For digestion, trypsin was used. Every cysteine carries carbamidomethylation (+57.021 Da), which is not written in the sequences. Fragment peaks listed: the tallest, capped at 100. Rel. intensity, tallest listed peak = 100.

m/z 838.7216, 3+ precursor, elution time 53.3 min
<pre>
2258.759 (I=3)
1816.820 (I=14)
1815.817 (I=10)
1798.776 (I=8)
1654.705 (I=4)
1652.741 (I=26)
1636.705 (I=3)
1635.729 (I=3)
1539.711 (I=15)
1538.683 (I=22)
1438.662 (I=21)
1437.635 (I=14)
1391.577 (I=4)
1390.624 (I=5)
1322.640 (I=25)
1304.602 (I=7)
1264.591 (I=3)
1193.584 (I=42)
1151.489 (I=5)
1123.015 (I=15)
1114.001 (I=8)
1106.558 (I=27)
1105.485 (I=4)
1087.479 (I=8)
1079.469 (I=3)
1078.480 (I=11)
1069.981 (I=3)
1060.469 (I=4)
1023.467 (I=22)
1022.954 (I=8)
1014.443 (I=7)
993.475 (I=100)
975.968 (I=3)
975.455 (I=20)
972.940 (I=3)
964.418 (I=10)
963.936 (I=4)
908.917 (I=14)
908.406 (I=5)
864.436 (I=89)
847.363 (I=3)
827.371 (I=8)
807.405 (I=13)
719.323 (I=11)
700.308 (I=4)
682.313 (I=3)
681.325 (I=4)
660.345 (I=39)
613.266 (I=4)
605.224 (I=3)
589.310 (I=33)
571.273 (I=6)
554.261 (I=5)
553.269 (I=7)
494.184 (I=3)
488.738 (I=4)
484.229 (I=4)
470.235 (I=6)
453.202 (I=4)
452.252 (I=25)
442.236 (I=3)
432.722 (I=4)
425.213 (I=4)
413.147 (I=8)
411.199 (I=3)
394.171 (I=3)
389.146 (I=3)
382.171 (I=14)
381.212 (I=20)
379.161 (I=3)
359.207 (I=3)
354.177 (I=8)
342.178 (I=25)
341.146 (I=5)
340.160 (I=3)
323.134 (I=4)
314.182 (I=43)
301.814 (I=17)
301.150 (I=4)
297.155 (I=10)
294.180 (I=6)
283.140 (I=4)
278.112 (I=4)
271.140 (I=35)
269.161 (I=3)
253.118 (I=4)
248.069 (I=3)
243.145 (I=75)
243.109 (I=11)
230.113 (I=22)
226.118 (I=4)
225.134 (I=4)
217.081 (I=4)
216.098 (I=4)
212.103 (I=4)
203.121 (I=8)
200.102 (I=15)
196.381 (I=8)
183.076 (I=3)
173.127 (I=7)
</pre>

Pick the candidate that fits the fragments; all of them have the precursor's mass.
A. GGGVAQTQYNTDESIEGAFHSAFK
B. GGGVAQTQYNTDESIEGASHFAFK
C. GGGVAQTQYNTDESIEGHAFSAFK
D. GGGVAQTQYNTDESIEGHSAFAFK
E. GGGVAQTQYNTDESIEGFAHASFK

E, peptide GGGVAQTQYNTDESIEGFAHASFK.

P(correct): 99%
Fragment ions:
| m/z | ion |
|---|---|
| 294.180 | y2 |
| 381.212 | y3 |
| 452.252 | y4 |
| 589.310 | y5 |
| 660.345 | y6 |
| 807.405 | y7 |
| 864.436 | y8 |
| 432.722 | y8++ |
| 993.475 | y9 |
| 1106.558 | y10 |
| 1193.584 | y11 |
| 1322.640 | y12 |
| 719.323 | y13++ |
| 1538.683 | y14 |
| 1652.741 | y15 |
| 1815.817 | y16 |
| 908.406 | y16++ |
| 1022.954 | y18++ |
| 271.140 | b4 |
| 342.178 | b5 |
| 470.235 | b6 |
| 571.273 | b7 |
| 975.455 | y9-H2O |
| 488.738 | y9-NH3++ |
| 1304.602 | y12-H2O |
| 1635.729 | y15-NH3 |
| 1798.776 | y16-NH3 |
| 963.936 | y17-NH3++ |
| 1014.443 | y18-NH3++ |
| 1078.480 | y19-NH3++ |
| 1114.001 | y20-NH3++ |
| 453.202 | b6-NH3 |
| 553.269 | b7-H2O |
| 554.261 | b7-NH3 |
| 681.325 | b8-H2O |
| 682.313 | b8-NH3 |
| 1060.469 | b11-NH3 |
| 1391.577 | b14-NH3 |
| 243.145 | a4 |
| 314.182 | a5 |
| 200.102 | internal-AQ |
| 212.103 | internal-QT-H2O |
| 216.098 | internal-NT |
| 217.081 | internal-TD |
| 230.113 | internal-QT |
| 278.112 | internal-YN |
| 283.140 | internal-AQT-H2O |
| 301.150 | internal-AQT |
| 379.161 | internal-YNT |
| 494.184 | internal-YNTD |
| 1816.820 | y16 M+1 |